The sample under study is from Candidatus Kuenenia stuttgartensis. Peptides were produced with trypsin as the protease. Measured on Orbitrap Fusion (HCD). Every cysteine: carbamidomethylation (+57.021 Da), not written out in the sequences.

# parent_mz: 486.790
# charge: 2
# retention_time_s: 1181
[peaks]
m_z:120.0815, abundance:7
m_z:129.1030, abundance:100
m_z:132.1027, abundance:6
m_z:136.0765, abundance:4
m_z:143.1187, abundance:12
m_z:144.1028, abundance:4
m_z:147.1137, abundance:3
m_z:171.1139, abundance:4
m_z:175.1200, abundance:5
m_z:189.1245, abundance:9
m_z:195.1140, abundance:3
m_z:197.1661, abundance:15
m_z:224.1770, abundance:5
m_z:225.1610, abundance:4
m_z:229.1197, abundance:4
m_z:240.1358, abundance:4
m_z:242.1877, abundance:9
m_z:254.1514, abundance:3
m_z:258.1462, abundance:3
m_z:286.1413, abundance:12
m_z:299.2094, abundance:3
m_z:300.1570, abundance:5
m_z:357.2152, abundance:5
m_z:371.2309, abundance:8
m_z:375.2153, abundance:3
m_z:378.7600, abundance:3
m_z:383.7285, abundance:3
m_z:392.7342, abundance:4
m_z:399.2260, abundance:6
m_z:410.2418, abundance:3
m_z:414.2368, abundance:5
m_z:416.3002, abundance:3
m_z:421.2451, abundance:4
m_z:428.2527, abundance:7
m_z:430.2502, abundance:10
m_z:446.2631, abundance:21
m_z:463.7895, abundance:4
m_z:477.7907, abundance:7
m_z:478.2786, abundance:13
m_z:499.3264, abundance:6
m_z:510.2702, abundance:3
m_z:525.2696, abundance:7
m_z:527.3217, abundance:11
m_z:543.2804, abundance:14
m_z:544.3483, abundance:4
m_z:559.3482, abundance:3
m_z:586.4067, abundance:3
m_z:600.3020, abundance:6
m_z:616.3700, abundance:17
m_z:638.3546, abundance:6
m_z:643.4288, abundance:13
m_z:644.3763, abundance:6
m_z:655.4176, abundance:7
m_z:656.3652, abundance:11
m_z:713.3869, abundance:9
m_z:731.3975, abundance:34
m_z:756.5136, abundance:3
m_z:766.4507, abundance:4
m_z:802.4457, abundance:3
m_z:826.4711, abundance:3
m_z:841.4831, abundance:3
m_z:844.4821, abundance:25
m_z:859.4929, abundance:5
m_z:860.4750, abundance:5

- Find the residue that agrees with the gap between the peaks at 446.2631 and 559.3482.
  Taking the difference yields 113.0851, in agreement with leucine or isoleucine (L/I), residue mass 113.0841.

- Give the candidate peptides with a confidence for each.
  KLDGLKEGI [0.99]

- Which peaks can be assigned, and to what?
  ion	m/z
y7	731.3975
y8	844.4821
y4	446.2631
y6	616.3700
p-NH3++	478.2786
internal LDG	286.1413
b5	527.3217
y2	189.1245
b2	242.1877
y7-H2O	713.3869
internal LKE	371.2309
y4-H2O	428.2527
p-H2O++	477.7907
b6	655.4176
y1	132.1027
internal LDGL	399.2260
a5	499.3264
b3	357.2152
b4	414.2368
b2-H2O	224.1770
y3-H2O	300.1570
b7-H2O	766.4507
b8++	421.2451
b2-NH3	225.1610
internal KE-H2O	240.1358
y2-H2O	171.1139
internal LD	229.1197
b7++	392.7342
internal KE	258.1462
b7-H2O++	383.7285
y8-H2O	826.4711
internal GLK	299.2094
y5	559.3482
b8	841.4831

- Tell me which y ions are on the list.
  y1, y2, y4, y5, y6, y7 and y8.

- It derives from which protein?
  Similar to catabolite gene activator (CAMP receptor protein, cAMP-regulatory protein) (crp, Q1PVG3, Kuenenia stuttgartiensis), residues 174 to 182.

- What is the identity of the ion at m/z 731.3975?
  m/z 731.3975 corresponds to y7, i.e. the last 7 residues (DGLKEGI), charge 1+.

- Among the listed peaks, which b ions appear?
  b2, b3, b4, b5, b6, b7 and b8.